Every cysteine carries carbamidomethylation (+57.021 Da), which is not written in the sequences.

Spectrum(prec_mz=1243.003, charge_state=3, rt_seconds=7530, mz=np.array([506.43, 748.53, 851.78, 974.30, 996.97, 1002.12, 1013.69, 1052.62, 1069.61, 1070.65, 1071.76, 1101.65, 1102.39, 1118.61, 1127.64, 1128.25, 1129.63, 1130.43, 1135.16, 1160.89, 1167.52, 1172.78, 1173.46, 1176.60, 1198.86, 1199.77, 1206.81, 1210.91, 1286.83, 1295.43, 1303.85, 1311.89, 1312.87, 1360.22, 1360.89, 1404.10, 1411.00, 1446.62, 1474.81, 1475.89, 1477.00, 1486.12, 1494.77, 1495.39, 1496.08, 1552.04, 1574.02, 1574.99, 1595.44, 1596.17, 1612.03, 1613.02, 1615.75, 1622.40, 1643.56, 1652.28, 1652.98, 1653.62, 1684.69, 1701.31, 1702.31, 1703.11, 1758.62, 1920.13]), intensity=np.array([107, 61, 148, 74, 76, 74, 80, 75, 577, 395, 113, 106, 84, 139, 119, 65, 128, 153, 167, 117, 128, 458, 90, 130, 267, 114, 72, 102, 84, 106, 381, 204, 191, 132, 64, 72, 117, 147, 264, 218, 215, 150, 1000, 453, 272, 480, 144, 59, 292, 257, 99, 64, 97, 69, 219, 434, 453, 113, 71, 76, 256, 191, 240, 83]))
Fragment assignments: {"506.43": "y4", "851.78": "y14^2+", "996.97": "y26^3+", "1013.69": "b19^2+", "1052.62": "y9-17", "1069.61": "y9", "1070.65": "y9 iso1", "1129.63": "y19^2+", "1172.78": "y31^3+", "1198.86": "y10", "1199.77": "y10 iso1", "1311.89": "y11", "1312.87": "y11 iso1", "1474.81": "y12", "1475.89": "y12 iso1", "1494.77": "y26^2+", "1574.02": "y13", "1574.99": "y13 iso1", "1652.28": "y29^2+"}
First choice: VILVNSNPATIMTDKEIADKVYIEPLTHDFIAR (highly likely, 90%)
Elemental formula: C168H272N42O51S | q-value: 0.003 | From protein: Carbamoyl phosphate synthase large chain (carB, A6QGA4)

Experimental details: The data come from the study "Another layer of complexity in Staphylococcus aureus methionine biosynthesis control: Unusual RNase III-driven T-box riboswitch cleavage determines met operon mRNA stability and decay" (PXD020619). The sample is from Staphylococcus aureus subsp. aureus str. Newman. Recorded for this sample: strain: Newman; material: cells; medium: chemically defined medium without methionine; treatment: methionine addition after methionine deprivation; dose: 10 mM methionine; time: 240 min after methionine addition; method: Orbitrap Elite, label-free. Proteins were proteolysed with trypsin. Fragmentation by CID. MS2 resolution: low (0.5 m/z tolerance).